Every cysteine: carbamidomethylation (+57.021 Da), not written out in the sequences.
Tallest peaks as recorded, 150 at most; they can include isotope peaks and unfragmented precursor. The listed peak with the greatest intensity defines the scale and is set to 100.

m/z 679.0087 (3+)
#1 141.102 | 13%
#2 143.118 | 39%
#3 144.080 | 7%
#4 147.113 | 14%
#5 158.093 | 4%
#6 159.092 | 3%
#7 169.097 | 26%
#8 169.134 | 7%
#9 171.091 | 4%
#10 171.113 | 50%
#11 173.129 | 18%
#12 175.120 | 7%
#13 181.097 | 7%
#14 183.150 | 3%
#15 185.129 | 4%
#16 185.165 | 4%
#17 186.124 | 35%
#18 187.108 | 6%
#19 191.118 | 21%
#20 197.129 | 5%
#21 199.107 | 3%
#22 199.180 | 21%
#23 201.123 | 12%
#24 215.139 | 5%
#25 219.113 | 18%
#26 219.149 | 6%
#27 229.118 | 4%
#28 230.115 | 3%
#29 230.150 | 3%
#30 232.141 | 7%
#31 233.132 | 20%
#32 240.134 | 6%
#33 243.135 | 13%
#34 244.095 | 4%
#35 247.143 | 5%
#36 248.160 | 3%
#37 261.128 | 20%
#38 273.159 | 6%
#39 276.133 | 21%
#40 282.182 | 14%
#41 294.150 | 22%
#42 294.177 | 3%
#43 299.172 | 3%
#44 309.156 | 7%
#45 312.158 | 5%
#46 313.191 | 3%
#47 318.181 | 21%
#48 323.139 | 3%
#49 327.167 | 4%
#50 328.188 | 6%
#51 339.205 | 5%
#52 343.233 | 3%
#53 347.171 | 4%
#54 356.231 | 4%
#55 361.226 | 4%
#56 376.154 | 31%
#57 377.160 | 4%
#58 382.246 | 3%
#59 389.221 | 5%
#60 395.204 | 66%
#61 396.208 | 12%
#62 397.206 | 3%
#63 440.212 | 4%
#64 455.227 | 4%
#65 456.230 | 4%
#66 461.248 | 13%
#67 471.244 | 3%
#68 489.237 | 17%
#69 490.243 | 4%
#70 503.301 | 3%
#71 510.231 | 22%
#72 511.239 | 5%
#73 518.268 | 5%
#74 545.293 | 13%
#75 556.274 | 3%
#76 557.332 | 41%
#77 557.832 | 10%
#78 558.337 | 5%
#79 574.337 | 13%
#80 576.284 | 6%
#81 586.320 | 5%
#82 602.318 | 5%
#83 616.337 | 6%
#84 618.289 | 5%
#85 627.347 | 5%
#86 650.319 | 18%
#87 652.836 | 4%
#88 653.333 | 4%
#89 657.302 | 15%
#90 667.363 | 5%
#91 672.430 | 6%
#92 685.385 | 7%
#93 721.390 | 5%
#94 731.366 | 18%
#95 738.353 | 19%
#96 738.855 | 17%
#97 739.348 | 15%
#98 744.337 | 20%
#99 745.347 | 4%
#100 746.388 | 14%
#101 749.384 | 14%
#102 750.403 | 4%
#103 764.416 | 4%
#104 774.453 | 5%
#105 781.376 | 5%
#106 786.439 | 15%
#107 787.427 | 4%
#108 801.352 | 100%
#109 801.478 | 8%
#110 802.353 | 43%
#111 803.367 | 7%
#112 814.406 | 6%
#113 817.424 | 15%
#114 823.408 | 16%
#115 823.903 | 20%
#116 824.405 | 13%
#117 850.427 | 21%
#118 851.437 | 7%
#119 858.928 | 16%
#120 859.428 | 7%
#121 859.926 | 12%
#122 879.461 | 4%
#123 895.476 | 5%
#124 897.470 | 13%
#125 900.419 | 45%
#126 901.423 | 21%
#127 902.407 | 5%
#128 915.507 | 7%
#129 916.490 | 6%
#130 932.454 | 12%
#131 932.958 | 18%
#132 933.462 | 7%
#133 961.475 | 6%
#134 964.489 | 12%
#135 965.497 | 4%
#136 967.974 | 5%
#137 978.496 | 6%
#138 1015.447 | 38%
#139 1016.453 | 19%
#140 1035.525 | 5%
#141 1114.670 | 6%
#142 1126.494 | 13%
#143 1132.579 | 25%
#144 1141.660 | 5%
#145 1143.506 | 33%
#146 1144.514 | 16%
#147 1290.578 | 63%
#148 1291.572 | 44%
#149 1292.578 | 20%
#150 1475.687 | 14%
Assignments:
147.113: y1
294.150: y2
650.319: y5
749.384: y6
850.427: y7
978.496: y8
652.836: y11(2+)
261.128: b2
376.154: b3
489.237: b4
602.318: b5
731.366: b6
230.150: y2-CH4SO
343.233: y3-CH4SO
389.221: y3-H2O
518.268: y4-NH3
586.320: y5-CH4SO
685.385: y6-CH4SO
786.439: y7-CH4SO
961.475: y8-NH3
197.129: b2-CH4SO
312.158: b3-CH4SO
667.363: b6-CH4SO
764.416: b7-CH4SO
233.132: a2
377.160: b3+i
490.243: b4+i
653.333: y11(2+)+i
851.437: y7+i
First choice: M[Oxidation]LDILEPTQQTVDQLM[Oxidation]K
Posterior probability: 0.90
Monoisotopic mass: 2034.0013 Da; Precursor mass error: +1.4 ppm; Explained intensity: 16%; Cleavages seen: 11 of 16; Protein match: Small ribosomal subunit protein uS10 (rpsJ, Q6MJ14); Protein's organism: Bdellovibrio bacteriovorus; Neutral mass: 2034.004 Da

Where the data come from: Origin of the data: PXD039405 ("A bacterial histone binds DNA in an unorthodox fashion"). Conditions of this sample: organism: Bdellovibrio bacteriovorus; material: cells; extract: whole cell extract; method: Q Exactive, HCD, 120 min gradient. The protease used was trypsin. Acquired with HCD fragmentation.